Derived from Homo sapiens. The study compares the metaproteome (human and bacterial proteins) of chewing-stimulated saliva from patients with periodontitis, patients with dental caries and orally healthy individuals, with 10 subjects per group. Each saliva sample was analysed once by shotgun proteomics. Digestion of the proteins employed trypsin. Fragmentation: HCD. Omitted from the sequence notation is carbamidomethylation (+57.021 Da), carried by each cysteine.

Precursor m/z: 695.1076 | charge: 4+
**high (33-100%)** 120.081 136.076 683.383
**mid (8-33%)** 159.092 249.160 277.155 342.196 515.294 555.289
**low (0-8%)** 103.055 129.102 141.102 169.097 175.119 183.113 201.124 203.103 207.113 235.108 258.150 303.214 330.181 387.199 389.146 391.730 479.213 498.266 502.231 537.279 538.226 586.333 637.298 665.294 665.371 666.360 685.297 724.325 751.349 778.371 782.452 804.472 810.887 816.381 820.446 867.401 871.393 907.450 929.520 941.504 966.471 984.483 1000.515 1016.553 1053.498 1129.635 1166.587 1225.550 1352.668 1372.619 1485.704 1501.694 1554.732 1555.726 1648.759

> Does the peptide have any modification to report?
Negative.

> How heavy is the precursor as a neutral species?
Result 2776.401 Da; calc: (m/z − 1.00728) × 4.

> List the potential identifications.
1. LYSDWLSVGHVDEFLSFVPAPDRK (confidence 99%)

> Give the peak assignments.
immonium F = 120.081 | y1-H2O = 129.102 | immonium Y = 136.076 | int(PA-CO) = 141.102 | immonium W = 159.092 | int(PA) = 169.097 | int(LS-H2O) = 183.113 | int(LS) = 201.124 | int(SF-CO) = 207.113 | int(SF) = 235.108 | a2 = 249.160 | y4^2 = 258.150 | b2 = 277.155 | y2 = 303.214 | y6^2 = 342.196 | int(SDW) = 389.146 | y7^2 = 391.730 | b4 = 479.213 | y4-NH3 = 498.266 | int(SDWL) = 502.231 | y4 = 515.294 | int(PAPDR) = 537.279 | y5 = 586.333 | a5 = 637.298 | b5 = 665.294 | y6-H2O = 665.371 | y6-NH3 = 666.360 | y6 = 683.383 | b13^2 = 751.349 | b6 = 778.371 | y7 = 782.452 | y8 = 929.520 | y18^2 = 1000.515 | y9 = 1016.553 | y10 = 1129.635 | b13 = 1501.694 | b14 = 1648.759

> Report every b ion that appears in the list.
b2, b4, b5, b6, b13 and b14.

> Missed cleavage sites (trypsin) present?
Total missed: 1 (after R23).

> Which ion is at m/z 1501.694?
m/z 1501.694: b13, the first 13 residues (LYSDWLSVGHVDE), charge 1+.

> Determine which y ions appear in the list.
y2, y4, y5, y6, y7, y8, y9, y10 and y18.